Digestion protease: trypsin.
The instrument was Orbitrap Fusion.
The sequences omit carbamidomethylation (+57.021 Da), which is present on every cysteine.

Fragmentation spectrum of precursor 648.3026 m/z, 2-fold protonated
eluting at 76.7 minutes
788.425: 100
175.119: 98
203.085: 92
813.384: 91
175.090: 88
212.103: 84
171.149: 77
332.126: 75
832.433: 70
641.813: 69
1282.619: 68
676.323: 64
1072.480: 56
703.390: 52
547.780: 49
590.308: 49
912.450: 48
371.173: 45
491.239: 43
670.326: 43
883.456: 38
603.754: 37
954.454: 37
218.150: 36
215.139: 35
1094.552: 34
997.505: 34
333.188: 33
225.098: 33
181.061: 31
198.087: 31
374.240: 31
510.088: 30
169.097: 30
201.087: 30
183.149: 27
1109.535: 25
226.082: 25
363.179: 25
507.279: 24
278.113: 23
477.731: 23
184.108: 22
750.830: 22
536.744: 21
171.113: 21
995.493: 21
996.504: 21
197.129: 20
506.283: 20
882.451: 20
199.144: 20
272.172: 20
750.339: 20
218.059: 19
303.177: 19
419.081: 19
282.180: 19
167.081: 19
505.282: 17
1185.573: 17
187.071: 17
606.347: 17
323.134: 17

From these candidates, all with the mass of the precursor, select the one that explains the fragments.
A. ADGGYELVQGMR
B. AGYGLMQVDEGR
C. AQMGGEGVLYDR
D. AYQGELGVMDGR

Best fit: A

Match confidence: 0.99
Annotated peaks:
y1 +R	175.119
y3 +GM	363.179
y4 +Q	491.239
y5 +V	590.308
y6 +L	703.390
y7 +E	832.433
y8 +Y	995.493
y10 +GG	1109.535
b2 +AD	187.071
b3-H2O	226.082
y8 M+1	996.504